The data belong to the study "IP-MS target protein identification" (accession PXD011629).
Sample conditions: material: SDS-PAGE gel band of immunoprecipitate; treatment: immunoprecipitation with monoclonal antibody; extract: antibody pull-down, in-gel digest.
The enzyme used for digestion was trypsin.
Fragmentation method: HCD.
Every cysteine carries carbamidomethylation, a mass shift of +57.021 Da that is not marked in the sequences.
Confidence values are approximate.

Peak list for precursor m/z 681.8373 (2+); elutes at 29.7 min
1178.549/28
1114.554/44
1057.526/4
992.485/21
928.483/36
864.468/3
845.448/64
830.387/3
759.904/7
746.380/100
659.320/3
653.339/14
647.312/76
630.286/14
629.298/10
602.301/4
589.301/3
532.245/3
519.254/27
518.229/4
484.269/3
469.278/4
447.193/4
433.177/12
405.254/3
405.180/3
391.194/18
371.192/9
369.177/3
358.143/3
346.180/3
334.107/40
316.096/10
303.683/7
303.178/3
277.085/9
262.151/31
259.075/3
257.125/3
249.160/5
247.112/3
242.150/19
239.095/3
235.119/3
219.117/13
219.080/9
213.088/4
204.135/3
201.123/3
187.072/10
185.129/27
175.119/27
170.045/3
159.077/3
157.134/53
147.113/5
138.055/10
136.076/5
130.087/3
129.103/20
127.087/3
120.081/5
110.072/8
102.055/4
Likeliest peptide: ALGEM(+15.99)VVQQESR [high, 99%]
Molecular formula: C55H95N17O21S; Calculated monoisotopic mass: 1361.6609 Da; Error: -0.6 ppm; Explained intensity: 82%; Backbone bonds with an ion: 10 of 11; From protein: Fatty acyl-CoA reductase 2 (FAR2, Q96K12); Protein positions: 209-220; Neutral mass: 1361.660 Da
Ion assignments:
102.06  immonium E
157.13  a2
159.08  GE-CO internal
175.12  y1
185.13  b2
187.07  GE internal
219.12  M(+15.99)V-CO internal
242.15  b3
247.11  M(+15.99)V internal
257.13  QQ internal
259.08  EM(+15.99)-H2O internal
262.15  y2
277.09  EM(+15.99) internal
316.10  GEM(+15.99)-H2O internal
334.11  GEM(+15.99) internal
346.18  M(+15.99)VV internal
371.19  b4
391.19  y3
433.18  GEM(+15.99)V internal
447.19  LGEM(+15.99) internal
518.23  b5
519.25  y4
629.30  y5-H2O
630.29  y5-NH3
647.31  y5
746.38  y6
845.45  y7
928.48  y8-CH4SO
992.49  y8
1057.53  y9-CH4SO
1114.55  y10-CH4SO
1178.55  y10